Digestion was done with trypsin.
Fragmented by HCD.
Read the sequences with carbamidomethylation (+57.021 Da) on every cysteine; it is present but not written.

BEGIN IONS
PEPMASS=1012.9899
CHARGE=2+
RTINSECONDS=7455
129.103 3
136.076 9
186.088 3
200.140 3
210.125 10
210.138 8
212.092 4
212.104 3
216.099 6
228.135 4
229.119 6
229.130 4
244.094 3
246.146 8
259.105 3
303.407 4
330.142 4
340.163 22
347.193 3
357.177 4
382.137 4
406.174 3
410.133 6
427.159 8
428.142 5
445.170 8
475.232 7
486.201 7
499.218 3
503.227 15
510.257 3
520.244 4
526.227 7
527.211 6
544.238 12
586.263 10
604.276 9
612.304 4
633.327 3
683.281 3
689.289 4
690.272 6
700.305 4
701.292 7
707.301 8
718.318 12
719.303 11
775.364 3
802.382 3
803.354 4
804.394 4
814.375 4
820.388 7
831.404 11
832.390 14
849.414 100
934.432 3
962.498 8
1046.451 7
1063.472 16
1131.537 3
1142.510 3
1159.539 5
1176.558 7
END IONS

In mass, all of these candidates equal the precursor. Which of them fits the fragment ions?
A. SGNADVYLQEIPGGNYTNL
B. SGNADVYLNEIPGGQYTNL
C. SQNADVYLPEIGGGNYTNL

Option: B; peptide: SGNADVYLNEIPGGQYTNL.

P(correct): 0.99
Matched peaks:
136.076 → imm(Y)
186.088 → internal-NA
212.104 → internal-PGG
216.099 → internal-TN
228.135 → y2-H2O
229.119 → y2-NH3
244.094 → internal-NE
246.146 → y2
259.105 → b3
330.142 → b4
340.163 → internal-PGGQ
347.193 → y3
357.177 → internal-LNE
406.174 → internal-GGQY
427.159 → b5-H2O
428.142 → b5-NH3
445.170 → b5
503.227 → internal-PGGQY
510.257 → y4
520.244 → internal-YLNE
526.227 → b6-H2O
527.211 → b6-NH3
544.238 → b6
604.276 → internal-PGGQYT
689.289 → b7-H2O
690.272 → b7-NH3
707.301 → b7
802.382 → b8-H2O
803.354 → b8-NH3
820.388 → b8
831.404 → y8-H2O
832.390 → y8-NH3
849.414 → y8
934.432 → b9
962.498 → y9
1046.451 → b10-NH3
1063.472 → b10
1159.539 → b11-NH3
1176.558 → b11